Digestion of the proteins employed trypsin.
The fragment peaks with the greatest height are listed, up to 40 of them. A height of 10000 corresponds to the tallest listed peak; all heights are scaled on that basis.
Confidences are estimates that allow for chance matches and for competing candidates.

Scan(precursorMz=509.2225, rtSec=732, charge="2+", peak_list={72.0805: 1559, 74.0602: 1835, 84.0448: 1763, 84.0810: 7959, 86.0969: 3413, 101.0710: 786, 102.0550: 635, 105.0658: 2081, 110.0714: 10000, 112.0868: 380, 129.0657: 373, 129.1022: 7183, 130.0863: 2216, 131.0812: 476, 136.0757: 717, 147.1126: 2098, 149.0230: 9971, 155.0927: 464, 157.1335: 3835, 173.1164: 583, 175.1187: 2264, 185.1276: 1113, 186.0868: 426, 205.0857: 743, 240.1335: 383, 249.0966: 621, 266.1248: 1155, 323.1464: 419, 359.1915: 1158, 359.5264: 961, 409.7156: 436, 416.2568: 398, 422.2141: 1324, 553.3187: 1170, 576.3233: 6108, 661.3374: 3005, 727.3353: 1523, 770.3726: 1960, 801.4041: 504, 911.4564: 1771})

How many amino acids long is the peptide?
Its length is 8 residues.

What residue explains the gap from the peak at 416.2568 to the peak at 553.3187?
Measured gap 137.0619 versus residue mass 137.0589: a match to histidine (H).

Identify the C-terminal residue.
Arginine, written R.

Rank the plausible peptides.
SC(+57.02)GC(+57.02)HQLR
Confidence in the match: confident, 98%
Alternatives: none close

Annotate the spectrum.
84.0448  imm Q-NH3
86.0969  imm L/I
101.0710  imm Q
110.0714  imm H
112.0868  imm R-NH3
175.1187  y1+
416.2568  y3+
553.3187  y4+
770.3726  y6+

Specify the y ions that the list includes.
y1, y3, y4 and y6.